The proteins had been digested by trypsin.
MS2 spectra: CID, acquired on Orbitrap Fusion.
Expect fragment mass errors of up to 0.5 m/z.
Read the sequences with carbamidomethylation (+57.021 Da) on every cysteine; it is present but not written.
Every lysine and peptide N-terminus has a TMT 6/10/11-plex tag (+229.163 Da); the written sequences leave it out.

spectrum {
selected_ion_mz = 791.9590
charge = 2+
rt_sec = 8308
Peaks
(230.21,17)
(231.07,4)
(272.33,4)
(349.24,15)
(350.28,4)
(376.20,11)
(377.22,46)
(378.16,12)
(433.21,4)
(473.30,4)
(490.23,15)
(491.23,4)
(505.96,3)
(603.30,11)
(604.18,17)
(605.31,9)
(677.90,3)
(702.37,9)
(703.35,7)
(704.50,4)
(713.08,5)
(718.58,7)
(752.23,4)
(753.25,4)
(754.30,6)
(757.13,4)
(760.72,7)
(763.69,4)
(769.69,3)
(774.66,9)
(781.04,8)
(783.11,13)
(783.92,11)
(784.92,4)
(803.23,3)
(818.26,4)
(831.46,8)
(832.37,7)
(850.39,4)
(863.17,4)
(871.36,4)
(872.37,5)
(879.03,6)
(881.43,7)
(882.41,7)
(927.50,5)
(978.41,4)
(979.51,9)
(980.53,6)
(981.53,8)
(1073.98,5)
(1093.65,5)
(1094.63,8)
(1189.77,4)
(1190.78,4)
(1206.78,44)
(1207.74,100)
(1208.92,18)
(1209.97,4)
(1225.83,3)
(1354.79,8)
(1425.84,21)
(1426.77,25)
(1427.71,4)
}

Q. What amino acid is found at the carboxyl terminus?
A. K (lysine).

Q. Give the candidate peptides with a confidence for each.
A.
1. FPMFEVLNK, probability 99%

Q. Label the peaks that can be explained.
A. 349.24 (a1), 376.20 (y1), 377.22 (b1), 378.16 (b1 13C), 473.30 (y2-NH3), 490.23 (y2), 491.23 (y2 13C), 603.30 (y3), 604.18 (y8(2+)), 605.31 (b3), 702.37 (y4), 752.23 (b4), 783.11 (parent-H2O(2+)), 831.46 (y5), 881.43 (b5), 1093.65 (b7), 1206.78 (y8), 1207.74 (b8), 1208.92 (b8 13C)

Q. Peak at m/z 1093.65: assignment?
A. m/z 1093.65 is labelled b7, which refers to the first 7 residues (FPMFEVL), charge 1+.

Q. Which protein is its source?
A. Membrane carrier 4 (PAPYR_9238, M4QWA2), residues 89 to 97.

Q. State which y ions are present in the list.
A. y1, y2, y3, y4, y5 and y8.